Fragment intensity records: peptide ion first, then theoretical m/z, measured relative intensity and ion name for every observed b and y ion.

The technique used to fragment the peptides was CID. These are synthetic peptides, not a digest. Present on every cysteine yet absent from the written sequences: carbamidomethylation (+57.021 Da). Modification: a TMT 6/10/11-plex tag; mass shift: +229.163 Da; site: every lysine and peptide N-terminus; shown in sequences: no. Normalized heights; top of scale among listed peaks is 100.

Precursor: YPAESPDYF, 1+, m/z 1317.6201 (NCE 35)
393.234 11 b1
490.286 2 b2
541.229 9 y4
561.323 9 b3
628.261 4 y5
690.366 40 b4
777.398 43 b5
925.394 58 y8
989.478 100 b7
1152.541 41 b8

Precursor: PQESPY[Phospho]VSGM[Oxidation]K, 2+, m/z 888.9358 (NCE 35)
376.276 18 y1
455.282 21 b2
505.235 1 y6++
523.311 4 y2
580.333 6 y3
584.324 72 b3
661.799 2 y9++
667.365 11 y4
671.356 100 b4
766.433 4 y5
768.409 2 b5
1009.463 6 y6
1011.439 4 b6
1106.516 72 y7
1110.507 12 b7
1193.547 44 y8
1197.539 2 b8
1254.561 7 b9
1322.590 3 y9
1401.596 9 b10
1450.649 1 y10

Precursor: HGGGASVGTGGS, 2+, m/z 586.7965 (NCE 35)
220.093 2 y3
321.140 7 y4
348.685 11 b6++
367.229 9 b1
378.162 22 y5
398.219 7 b7++
424.251 3 b2
426.730 38 b8++
477.230 47 y6
481.272 3 b3
505.764 43 b10++
534.275 100 b11++
538.294 6 b4
564.262 12 y7
609.331 24 b5
635.299 1 y8
696.363 31 b6
749.342 2 y10
795.431 92 b7
806.364 7 y11
852.453 27 b8
953.500 6 b9
1010.522 1 b10

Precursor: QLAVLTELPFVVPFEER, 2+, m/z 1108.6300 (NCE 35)
358.229 13 b1
471.313 19 b2
542.350 36 b3
580.273 1 y4
641.418 47 b4
677.325 57 y5
754.502 36 b5
776.394 20 y6
837.959 8 y14++
855.550 16 b6
875.462 5 y7
984.593 53 b7
1022.531 2 y8
1097.677 75 b8
1119.583 100 y9
1194.729 3 b9
1232.667 54 y10
1341.798 7 b10
1361.710 21 y11
1440.866 12 b11
1462.758 46 y12
1539.935 32 b12
1575.842 54 y13
1674.910 25 y14
1745.947 19 y15
1859.031 11 y16
1913.099 1 b15

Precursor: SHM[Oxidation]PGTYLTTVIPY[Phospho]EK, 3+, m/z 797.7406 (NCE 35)
376.276 4 y1
423.204 32 y4++
479.746 11 y5++
505.318 2 y2
510.245 2 b7++
566.787 5 b8++
579.804 1 y7++
601.297 2 b3
617.310 6 b9++
667.834 8 b10++
717.368 38 b11++
748.348 4 y3
755.371 3 b5
768.402 1 y10++
773.910 100 b12++
818.925 1 y11++
845.401 85 y4
847.436 8 y12++
958.485 37 y5
1008.473 2 b15++
1057.553 3 y6
1132.566 1 b8
1158.601 1 y7
1433.730 3 b11
1546.814 6 b12

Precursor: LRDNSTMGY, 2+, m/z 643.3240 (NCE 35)
182.081 1 y1
239.103 12 y2
343.254 7 b1
364.716 10 b4++
370.143 11 y3
408.232 7 b5++
458.756 33 b6++
471.191 4 y4
499.355 5 b2
524.276 67 b7++
552.787 100 b8++
558.223 2 y5
614.382 66 b3
672.266 8 y6
728.425 4 b4
787.293 2 y7
815.457 4 b5
916.505 14 b6
943.394 7 y8
1047.545 16 b7
1104.567 10 b8

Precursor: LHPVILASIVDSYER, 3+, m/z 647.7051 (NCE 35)
289.187 1 b3++
304.162 3 y2
338.721 34 b4++
343.254 2 b1
395.263 67 b5++
451.805 57 b6++
467.225 11 y3
480.313 18 b2
487.323 62 b7++
530.839 25 b8++
554.257 18 y4
577.366 3 b3
587.381 11 b9++
633.340 5 y11++
636.916 20 b10++
669.284 45 y5
676.434 10 b4
694.429 31 b11++
731.401 7 y13++
737.945 9 b12++
768.352 100 y6
789.518 5 b5
819.477 5 b13++
881.436 19 y7
883.998 25 b14++
902.602 1 b6
968.468 36 y8
973.640 1 b7
1039.505 16 y9
1152.589 8 y10
1265.674 7 y11

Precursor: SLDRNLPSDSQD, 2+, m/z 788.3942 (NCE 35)
317.202 1 b1
430.286 1 b2
464.774 2 b6++
513.301 2 b7++
545.313 15 b3
556.817 2 b8++
614.330 100 b9++
630.297 5 y11++
648.247 13 y6
657.846 4 b10++
701.414 2 b4
721.875 25 b11++
761.331 2 y7
815.457 2 b5
928.541 11 b6
1031.475 13 y9
1227.653 1 b9
1259.586 1 y11

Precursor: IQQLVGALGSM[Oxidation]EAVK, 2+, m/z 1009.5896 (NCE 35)
376.276 43 y1
471.313 14 b2
475.344 14 y2
546.381 29 y3
599.371 43 b3
712.456 86 b4
811.524 100 b5
868.545 43 b6
939.582 71 b7
966.513 43 y7
1052.667 71 b8
1079.597 29 y8
1109.688 14 b9
1207.655 57 y10
1306.724 29 y11
1642.904 14 b14

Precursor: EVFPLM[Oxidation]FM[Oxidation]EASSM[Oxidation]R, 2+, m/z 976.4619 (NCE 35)
359.213 33 b1
458.281 50 b2
605.350 100 b3
1347.574 50 y11
1494.643 17 y12

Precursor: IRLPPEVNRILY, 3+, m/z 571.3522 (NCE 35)
182.081 7 y1
250.181 70 b2++
295.165 7 y2
306.723 15 b3++
343.254 15 b1
355.250 7 b4++
403.776 7 b5++
453.756 7 y7++
468.297 89 b6++
499.355 15 b2
502.282 81 y8++
550.809 48 y9++
564.350 4 y4
574.853 7 b8++
612.439 7 b3
652.904 11 b9++
678.393 19 y5
685.401 7 y11++
709.492 7 b4
765.988 11 b11++
777.462 100 y6
906.504 11 y7
1003.557 33 y8
1100.610 33 y9

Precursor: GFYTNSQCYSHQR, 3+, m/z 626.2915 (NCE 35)
220.622 4 y3++
264.138 4 y4++
287.192 4 b1
303.178 35 y2
345.670 7 y5++
425.685 13 y6++
434.260 15 b2
440.236 30 y3
489.714 13 y7++
527.268 74 y4
533.230 35 y8++
590.252 33 y9++
597.323 76 b3
690.332 70 y5
698.371 46 b4
722.307 7 y11++
787.848 22 b11++
795.841 9 y12++
812.414 54 b5
850.362 100 y6
851.878 78 b12++
899.446 24 b6
978.421 15 y7
1027.505 22 b7
1065.453 7 y8
1187.535 7 b8
1350.599 4 b9
1437.631 2 b10

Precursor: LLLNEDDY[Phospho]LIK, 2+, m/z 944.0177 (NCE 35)
343.254 36 b1
376.276 94 y1
456.338 29 b2
480.754 1 y5++
489.360 22 y2
538.267 1 y6++
569.422 25 b3
602.444 17 y3
659.810 13 y8++
683.465 14 b4
716.352 11 y9++
772.894 13 y10++
812.508 32 b5
845.474 100 y4
927.535 42 b6
960.500 31 y5
1042.562 39 b7
1075.527 23 y6
1204.570 24 y7
1285.591 11 b8
1318.613 19 y8
1398.676 12 b9
1431.697 19 y9
1511.760 29 b10
1544.781 13 y10